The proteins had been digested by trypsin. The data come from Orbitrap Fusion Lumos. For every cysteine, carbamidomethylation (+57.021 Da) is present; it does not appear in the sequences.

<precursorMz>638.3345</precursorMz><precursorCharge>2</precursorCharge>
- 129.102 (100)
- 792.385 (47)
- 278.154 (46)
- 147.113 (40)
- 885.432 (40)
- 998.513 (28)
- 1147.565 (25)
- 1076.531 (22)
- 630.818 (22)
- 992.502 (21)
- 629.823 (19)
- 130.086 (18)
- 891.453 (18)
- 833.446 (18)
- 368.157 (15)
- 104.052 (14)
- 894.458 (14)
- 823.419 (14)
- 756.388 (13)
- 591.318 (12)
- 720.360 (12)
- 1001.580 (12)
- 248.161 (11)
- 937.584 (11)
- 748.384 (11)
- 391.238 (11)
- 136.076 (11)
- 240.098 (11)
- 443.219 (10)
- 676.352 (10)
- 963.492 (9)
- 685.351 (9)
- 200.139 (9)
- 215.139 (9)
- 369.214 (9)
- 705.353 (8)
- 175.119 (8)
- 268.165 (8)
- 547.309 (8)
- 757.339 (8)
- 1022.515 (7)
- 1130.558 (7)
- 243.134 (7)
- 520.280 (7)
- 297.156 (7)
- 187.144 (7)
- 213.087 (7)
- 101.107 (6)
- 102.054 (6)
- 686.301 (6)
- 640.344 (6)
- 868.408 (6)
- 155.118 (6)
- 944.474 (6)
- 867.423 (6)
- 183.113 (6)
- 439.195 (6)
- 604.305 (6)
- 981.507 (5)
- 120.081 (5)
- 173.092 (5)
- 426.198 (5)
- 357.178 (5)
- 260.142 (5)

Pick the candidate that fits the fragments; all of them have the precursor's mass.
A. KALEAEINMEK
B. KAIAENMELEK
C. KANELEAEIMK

(C)
The counts of b and y ions that match are 4 for A, 4 for B and 14 for C.

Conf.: near certain
Annotated peaks: 147.11 (y1); 278.15 (y2); 391.24 (y3); 520.28 (y4); 591.32 (y5); 720.36 (y6); 833.45 (y7); 1076.53 (y9); 1147.57 (y10); 200.14 (b2); 685.35 (b6); 756.39 (b7); 885.43 (b8); 998.51 (b9); 129.10 (y1-H2O); 130.09 (y1-NH3); 260.14 (y2-H2O); 944.47 (y8-H2O); 183.11 (b2-NH3); 297.16 (b3-NH3); 426.20 (b4-NH3); 867.42 (b8-H2O); 868.41 (b8-NH3); 101.11 (a1); 629.82 (prec-NH3(2+)); 215.14 (internal EL-CO); 243.13 (internal EL); 357.18 (internal NEL); 102.05 (immonium E); 104.05 (immonium M)